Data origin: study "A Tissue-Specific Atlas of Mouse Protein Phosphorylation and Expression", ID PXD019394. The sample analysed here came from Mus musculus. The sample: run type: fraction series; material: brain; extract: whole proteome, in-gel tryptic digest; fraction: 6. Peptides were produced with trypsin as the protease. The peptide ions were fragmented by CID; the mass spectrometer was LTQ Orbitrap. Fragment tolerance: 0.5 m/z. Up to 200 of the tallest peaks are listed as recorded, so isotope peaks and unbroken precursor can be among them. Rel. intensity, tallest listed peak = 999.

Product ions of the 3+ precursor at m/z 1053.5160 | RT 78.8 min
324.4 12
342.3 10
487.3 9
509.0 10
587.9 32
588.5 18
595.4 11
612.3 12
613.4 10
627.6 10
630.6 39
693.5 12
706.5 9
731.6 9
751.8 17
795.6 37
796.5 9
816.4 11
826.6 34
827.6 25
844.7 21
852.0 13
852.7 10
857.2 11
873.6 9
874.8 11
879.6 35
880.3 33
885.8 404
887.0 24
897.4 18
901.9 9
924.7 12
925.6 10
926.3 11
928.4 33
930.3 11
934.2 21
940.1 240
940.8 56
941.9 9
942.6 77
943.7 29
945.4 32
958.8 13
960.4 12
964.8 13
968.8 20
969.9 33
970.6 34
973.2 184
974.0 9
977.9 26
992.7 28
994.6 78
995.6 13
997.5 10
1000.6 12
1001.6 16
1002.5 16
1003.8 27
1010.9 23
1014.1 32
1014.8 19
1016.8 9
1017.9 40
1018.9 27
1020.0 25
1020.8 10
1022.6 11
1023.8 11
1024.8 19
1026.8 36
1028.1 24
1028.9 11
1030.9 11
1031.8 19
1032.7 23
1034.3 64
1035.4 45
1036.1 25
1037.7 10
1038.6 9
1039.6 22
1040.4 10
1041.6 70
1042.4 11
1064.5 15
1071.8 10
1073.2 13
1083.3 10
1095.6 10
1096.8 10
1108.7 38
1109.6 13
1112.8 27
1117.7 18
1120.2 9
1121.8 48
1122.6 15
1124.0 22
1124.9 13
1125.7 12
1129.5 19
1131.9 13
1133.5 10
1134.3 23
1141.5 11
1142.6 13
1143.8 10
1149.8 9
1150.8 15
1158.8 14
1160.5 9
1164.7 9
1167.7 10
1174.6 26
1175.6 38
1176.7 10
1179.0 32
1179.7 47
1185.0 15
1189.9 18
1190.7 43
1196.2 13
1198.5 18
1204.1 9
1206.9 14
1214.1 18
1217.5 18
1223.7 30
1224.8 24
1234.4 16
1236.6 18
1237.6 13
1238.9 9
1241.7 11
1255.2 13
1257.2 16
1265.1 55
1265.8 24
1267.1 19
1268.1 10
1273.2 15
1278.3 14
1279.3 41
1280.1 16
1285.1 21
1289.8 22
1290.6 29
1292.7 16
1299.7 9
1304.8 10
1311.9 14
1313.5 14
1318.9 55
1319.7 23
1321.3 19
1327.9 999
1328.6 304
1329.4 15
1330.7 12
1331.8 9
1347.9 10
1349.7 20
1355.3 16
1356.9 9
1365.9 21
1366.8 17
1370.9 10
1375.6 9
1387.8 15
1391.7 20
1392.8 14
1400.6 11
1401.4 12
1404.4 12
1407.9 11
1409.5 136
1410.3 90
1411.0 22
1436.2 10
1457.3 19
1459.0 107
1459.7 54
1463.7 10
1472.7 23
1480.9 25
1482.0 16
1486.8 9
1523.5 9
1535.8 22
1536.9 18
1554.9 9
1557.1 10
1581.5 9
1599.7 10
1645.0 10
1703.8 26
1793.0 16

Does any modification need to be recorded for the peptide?
Modifications to report: none.

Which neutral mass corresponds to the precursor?
Taking the proton mass 1.00728 off the m/z and then multiplying by 3 gives 3157.526 Da.

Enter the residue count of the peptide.
The peptide has 26 residues.

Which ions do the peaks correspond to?
587.9 y(9)^2+ | 795.6 y(13)^2+ | 885.8 b(15)^2+ or y(22)^3+ | 940.1 y(23)^3+ | 973.2 y(24)^3+ | 1174.6 y(9) | 1179.0 y(19)^2+ | 1279.3 y(21)^2+ | 1289.8 y(10) | 1327.9 y(22)^2+ | 1409.5 y(23)^2+ | 1459.0 y(24)^2+

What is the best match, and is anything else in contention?
EIVYPSIDESHWLSNVDGTHWLEYIR (confidence 0.99)

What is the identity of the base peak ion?
Peak m/z 1327.9 -> y(22)^2+: the last 22 residues (PSIDESHWLSNVDGTHWLEYIR), charge 2+.

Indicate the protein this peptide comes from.
Phosphatidylinositol-3-phosphate phosphatase MTMR1 (Mtmr1, Q9Z2C4), residues 393 to 418.

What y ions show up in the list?
y9, y10, y13, y19, y21, y22, y23 and y24.

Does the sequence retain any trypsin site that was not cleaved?
No, none.